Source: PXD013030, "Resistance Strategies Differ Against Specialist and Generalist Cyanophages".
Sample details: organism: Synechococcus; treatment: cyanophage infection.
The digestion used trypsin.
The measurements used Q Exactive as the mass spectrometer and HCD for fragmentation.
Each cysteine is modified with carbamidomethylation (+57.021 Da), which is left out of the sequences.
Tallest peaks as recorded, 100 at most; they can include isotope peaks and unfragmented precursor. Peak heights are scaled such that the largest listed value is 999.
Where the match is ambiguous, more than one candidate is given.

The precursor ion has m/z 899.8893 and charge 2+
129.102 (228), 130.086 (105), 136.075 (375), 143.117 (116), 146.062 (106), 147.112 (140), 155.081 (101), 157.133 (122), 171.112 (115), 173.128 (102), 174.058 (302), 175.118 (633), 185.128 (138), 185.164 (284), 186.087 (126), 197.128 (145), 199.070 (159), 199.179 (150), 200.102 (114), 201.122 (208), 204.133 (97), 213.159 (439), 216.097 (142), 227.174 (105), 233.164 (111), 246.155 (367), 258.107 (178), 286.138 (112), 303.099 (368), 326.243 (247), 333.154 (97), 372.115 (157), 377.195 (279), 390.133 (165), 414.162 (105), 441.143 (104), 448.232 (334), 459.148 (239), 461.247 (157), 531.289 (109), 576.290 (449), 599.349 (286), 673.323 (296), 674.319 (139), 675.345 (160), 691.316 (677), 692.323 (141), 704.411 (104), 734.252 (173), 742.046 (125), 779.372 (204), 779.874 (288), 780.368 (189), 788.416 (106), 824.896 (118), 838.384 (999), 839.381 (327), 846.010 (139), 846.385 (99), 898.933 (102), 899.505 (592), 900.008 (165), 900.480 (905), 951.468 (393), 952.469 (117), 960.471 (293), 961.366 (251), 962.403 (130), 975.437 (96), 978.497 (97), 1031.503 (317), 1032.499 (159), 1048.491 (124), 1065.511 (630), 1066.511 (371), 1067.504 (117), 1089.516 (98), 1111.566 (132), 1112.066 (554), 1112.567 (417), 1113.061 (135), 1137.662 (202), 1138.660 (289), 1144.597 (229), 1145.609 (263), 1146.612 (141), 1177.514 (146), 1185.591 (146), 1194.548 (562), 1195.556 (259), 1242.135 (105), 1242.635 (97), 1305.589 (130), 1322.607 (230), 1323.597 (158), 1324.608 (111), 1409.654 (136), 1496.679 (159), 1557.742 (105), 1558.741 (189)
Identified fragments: y7 838.384; y6 691.316; y1 175.118; y9 1065.511; y10 1194.548; y5 576.290; y8 951.468; y9 M+1 1066.511; b2 303.099; y2 246.155; y4 448.232; y7 M+1 839.381; b1 174.058; y3 377.195; y10 M+1 1195.556; b4-18 459.148; y11 1322.607; int. QE 258.107; b3 390.133; y13 1496.679; int. SQ 216.097; y6 M+1 692.323; y12 1409.654; y11-17 1305.589; y9-17 1048.491; y8 M+1 952.469; int. QA 200.102; a1 146.062
Interpretation: (+42.01)-MESSQENLFDQAMAR
Match probability: 99%
Monoisotopic mass: 1797.7662 Da | Precursor error: -1.2 ppm | Explained intensity: 40% | Bond coverage: 14 of 14 | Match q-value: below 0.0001